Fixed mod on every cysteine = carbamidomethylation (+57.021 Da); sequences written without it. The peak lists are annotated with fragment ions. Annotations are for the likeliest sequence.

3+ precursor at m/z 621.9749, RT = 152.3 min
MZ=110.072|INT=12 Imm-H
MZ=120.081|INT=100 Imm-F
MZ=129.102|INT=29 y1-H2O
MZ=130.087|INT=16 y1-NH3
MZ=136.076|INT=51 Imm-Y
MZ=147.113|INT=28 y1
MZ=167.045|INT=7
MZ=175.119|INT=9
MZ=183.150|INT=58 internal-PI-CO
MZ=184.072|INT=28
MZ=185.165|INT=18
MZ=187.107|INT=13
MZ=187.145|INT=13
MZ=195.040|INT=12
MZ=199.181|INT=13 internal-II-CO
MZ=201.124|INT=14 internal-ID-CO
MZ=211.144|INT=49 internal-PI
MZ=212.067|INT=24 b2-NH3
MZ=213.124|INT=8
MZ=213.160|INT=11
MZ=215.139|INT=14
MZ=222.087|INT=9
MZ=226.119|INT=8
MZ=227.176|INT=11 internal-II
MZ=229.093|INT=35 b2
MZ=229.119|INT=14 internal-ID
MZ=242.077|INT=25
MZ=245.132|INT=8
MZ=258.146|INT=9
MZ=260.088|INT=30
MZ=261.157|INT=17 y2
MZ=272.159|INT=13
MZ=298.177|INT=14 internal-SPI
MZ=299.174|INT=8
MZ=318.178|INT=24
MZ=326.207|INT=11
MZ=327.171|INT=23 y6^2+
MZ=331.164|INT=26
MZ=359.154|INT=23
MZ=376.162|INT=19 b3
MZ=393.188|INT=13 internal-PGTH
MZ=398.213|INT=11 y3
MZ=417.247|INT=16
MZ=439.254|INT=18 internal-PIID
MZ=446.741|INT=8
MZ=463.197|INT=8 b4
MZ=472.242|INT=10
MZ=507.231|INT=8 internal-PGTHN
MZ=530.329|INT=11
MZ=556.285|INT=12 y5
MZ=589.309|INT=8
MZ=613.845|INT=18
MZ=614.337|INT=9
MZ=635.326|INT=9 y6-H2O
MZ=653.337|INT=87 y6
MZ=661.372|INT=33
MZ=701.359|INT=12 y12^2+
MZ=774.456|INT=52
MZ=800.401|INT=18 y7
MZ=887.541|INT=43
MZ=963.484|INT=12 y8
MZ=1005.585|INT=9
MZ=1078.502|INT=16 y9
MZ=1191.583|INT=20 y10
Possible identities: {"NNFSPIIDYFPGTHNK": "almost certain"}
Molecular formula: C86H122N22O25
Calculated mass: 1862.8951 Da
Mass error: +4.1 ppm
Matched intensity: 59%
Protein: Cytochrome P450 2C9 (CYP2C9, P11712)
Position in protein: 217-232
Protein's organism: Homo sapiens
Observed mass: 1862.903 Da
Order taken from the database: P5-I6, G12-T13

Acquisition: Organism: Homo sapiens. For these spectra the fragmentation method was HCD.